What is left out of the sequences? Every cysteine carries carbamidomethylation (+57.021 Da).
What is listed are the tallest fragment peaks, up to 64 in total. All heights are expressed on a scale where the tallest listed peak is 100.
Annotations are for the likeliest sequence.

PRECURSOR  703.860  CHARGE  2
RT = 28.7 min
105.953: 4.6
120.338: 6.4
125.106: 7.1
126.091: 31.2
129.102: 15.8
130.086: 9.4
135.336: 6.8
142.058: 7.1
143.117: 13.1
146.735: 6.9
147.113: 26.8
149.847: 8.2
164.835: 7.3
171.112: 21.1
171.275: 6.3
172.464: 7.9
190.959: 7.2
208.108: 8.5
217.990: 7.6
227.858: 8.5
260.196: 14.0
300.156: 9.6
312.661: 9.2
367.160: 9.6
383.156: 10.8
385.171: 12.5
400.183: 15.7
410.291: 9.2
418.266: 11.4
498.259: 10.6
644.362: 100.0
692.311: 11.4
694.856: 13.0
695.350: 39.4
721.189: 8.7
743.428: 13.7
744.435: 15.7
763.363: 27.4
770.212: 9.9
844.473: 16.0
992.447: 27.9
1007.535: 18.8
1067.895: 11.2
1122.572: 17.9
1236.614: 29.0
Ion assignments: 147.11 = y1, 260.20 = y2, 418.27 = y4, 644.36 = y6, 743.43 = y7, 844.47 = y8, 1007.54 = y9, 1122.57 = y10, 1236.61 = y11, 171.11 = b1, 400.18 = b3, 763.36 = b6, 129.10 = y1-H2O, 130.09 = y1-NH3, 383.16 = b3-NH3, 143.12 = a1, 694.86 = prec-H2O^2+, 695.35 = prec-NH3^2+, 385.17 = int. PEGT, 498.26 = int. PEGTI
First choice: [Acetyl]-KNDYTVPEGTIK (90%)
Modified residues: acetylation on the N-terminus
Chemical formula: C62H99N15O22
Theoretical neutral mass: 1405.7089 Da
Bonds covered: 9 of 11
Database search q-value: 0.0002
Source protein: Cell surface protein (CUC04_01265, A0A2G9IEI3)
Protein positions: 371-382
Neutral mass: 1405.705 Da
Order not shown by the fragments: P7-E8, G9-T10

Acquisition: Organism of origin: Prevotella intermedia ATCC 25611 = DSM 20706. Sample details: strain: ATCC 25611; medium: brain-heart infusion and tryptic soy broth with hemin, vitamin K and cysteine; time: 24 h growth. Protease for the digest: trypsin. Instrument of acquisition: Orbitrap Fusion Lumos.